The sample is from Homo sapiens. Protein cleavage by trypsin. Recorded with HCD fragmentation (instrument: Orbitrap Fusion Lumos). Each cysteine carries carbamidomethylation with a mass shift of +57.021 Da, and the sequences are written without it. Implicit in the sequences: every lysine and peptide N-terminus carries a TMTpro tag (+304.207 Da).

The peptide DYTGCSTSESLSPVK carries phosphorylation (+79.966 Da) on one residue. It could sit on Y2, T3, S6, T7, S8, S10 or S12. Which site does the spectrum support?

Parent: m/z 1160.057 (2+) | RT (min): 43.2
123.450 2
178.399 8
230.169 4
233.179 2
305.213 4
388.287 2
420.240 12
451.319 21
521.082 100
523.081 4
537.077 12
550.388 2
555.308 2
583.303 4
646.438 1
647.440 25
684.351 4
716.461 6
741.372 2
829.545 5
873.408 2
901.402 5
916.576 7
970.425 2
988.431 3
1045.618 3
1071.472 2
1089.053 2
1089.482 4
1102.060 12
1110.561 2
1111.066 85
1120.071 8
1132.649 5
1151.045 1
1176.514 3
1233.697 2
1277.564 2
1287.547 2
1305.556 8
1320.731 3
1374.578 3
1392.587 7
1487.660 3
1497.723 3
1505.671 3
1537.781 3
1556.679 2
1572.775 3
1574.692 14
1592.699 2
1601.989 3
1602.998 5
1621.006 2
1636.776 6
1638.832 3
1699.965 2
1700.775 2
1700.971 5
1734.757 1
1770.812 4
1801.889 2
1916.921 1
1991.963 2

Judged by b10 at 1392.587 and b11 at 1505.671, the fit is to S12 and not to S10. Compatible with b8 at 1176.514, b9 at 1305.556 and b10 at 1392.587: S12. Not compatible: S8. The modification must be on S12, not on T7, to fit b7 at 1089.482, b9 at 1305.556 and b10 at 1392.587. Site: S12. Peptide: DYTGCSTSESLS[+79.9663]PVK.

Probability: 99%
Assignments:
451.319,y1
550.388,y2
647.440,y3
420.240,b1
583.303,b2
684.351,b3
741.372,b4
901.402,b5
988.431,b6
1089.482,b7
1176.514,b8
1305.556,b9
1392.587,b10
1505.671,b11
716.461,y4-H3PO4
829.545,y5-H3PO4
916.576,y6-H3PO4
1045.618,y7-H3PO4
1132.649,y8-H3PO4
1233.697,y9-H3PO4
1320.731,y10-H3PO4
1537.781,y12-H3PO4
1638.832,y13-H3PO4
1801.889,y14-H3PO4
970.425,b6-H2O
1071.472,b7-H2O
1287.547,b9-H2O
1374.578,b10-H2O
1487.660,b11-H2O
1574.692,b12-H3PO4
1770.812,b14-H3PO4
555.308,a2
873.408,a5
1277.564,a9
1111.066,p-H3PO4 2+
1151.045,p-H2O 2+
305.213,tag ion